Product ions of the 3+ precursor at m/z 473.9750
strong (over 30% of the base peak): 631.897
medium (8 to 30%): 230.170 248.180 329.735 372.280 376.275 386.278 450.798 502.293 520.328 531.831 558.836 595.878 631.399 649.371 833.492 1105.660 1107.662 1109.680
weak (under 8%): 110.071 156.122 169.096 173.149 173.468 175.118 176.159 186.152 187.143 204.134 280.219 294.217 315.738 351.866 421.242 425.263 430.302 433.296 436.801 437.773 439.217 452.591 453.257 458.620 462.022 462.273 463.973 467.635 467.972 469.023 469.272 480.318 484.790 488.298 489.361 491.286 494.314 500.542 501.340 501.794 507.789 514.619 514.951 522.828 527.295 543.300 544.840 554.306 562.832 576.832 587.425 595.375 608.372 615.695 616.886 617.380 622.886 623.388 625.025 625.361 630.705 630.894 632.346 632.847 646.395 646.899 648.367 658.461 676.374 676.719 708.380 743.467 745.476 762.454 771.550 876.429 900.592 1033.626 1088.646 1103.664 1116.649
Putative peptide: [TMT6plex]-K[TMT6plex]ALESGK[TMT6plex]
ID confidence: near certain
Modifications: a TMT 6/10/11-plex tag on the N-terminus, a TMT 6/10/11-plex tag on K1 and a TMT 6/10/11-plex tag on K7
Formula: C55[13C]12H117N12[15N]3O17
Matched intensity: 30%
Bond coverage: 6 of 6
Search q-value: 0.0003
Order not shown by the fragments: none
Matched peaks:
ion	m/z
whole tag	230.170
b1 2+	294.217
b2 2+	329.735
y1	376.275
b3 2+	386.278
y2	433.296
b4 2+	450.798
precursor-H2O 3+	467.972
b5 2+	494.314
y3	520.328
b6 2+	522.828
b1	587.425
y4-NH3	632.346
y4	649.371
b2	658.461
y5	762.454
b3	771.550
y6	833.492
b4	900.592

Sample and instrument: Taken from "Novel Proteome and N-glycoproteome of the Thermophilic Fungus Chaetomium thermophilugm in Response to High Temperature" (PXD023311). Sample species: Thermochaetoides thermophila. Experimental condition: strain: CGMCC 3.17990; material: mycelium; medium: CCM medium; time: 3 days growth; temperature: 30, 50 and 55 °C mixed in one TMT set; fraction: 13. The digest was prepared with trypsin. Recorded with HCD fragmentation (instrument: Q Exactive Plus).